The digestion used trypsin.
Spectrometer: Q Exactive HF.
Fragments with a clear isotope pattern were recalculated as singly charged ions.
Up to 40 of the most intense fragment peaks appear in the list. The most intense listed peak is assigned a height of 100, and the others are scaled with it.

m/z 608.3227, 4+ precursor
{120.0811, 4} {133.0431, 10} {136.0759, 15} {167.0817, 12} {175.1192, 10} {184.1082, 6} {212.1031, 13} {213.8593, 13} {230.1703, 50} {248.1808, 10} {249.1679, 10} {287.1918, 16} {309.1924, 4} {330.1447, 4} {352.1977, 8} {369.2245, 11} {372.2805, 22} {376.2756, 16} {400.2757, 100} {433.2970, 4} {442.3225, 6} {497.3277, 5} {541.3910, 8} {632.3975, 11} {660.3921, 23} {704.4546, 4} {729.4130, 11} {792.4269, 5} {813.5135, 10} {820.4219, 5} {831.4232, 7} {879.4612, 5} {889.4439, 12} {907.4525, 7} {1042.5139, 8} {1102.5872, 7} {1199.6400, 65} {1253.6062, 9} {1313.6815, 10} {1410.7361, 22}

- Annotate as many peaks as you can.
  175.1192 y1+, 369.2245 y3+, 813.5135 y5+, 1102.5872 y7+, 1199.6400 y8+, 1313.6815 y9+, 1410.7361 y10+, 287.1918 b1+, 400.2757 b2+, 497.3277 b3+, 660.3921 b4+, 820.4219 b5+, 907.4525 b6+, 352.1977 y3-NH3+, 889.4439 b6-H2O+, 372.2805 a2+, 632.3975 a4+, 792.4269 a5+, 879.4612 a6+, 184.1082 int(PN-CO), 212.1031 int(PN), 831.4232 int(PC(+57.02)ESK(+229.16)), 133.0431 imm. C(cam), 136.0759 imm. Y, 230.1703 tag ion

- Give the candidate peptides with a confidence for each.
  (+229.16)-GLPYC(+57.02)SLPNPC(+57.02)ESK(+229.16)PPR
Conf.: 99%

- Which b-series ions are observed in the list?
  b1, b2, b3, b4, b5 and b6.

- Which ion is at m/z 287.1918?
  The peak at m/z 287.1918 belongs to b1+, i.e. the first residue (G), charge 1+.

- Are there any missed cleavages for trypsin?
  None.